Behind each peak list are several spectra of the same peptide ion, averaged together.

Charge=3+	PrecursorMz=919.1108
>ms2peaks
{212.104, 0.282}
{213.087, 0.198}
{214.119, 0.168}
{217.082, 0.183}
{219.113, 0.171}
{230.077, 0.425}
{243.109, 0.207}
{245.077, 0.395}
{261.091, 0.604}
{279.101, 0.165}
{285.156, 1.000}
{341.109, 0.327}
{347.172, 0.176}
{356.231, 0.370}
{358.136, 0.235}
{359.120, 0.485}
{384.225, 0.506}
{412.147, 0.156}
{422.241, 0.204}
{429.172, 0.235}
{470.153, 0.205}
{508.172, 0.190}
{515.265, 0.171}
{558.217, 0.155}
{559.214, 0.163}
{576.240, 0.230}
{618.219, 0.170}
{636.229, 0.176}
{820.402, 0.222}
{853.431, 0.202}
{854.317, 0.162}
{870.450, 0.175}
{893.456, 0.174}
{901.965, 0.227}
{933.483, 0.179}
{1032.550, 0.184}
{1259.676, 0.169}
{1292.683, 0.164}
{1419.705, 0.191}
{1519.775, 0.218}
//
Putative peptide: GLNVMQNLLTAHPDVQAVFAQNDEM (90%)
Mods: none
Molecular formula: C118H187N33O39S2
Calculated monoisotopic mass: 2754.3105 Da
Explained intensity: 56%
Backbone bonds with an ion: 9 of 24
Order not shown by the fragments: G1-N3, Q6-L8, L9-H12, P13-A17, V18-A20, N22-D23, E24-M25
Peak annotations: y2 +EM at 279.101, y4 +ND at 508.172, y5 +Q at 636.229, b3 +GLN at 285.156, b4 +V at 384.225, b5 +M at 515.265, b8 +QNL at 870.450, b12 at 1292.683, b17++ at 901.965, y2-H2O at 261.091, y5-H2O at 618.219, b8-NH3 at 853.431, b17-NH3++ at 893.456, a4 at 356.231, NDE-H2O internal at 341.109, FAQ internal at 347.172, QND internal at 358.136, NDE internal at 359.120, AQND internal at 429.172

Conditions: Sample organism: Escherichia coli. Fragmented by HCD.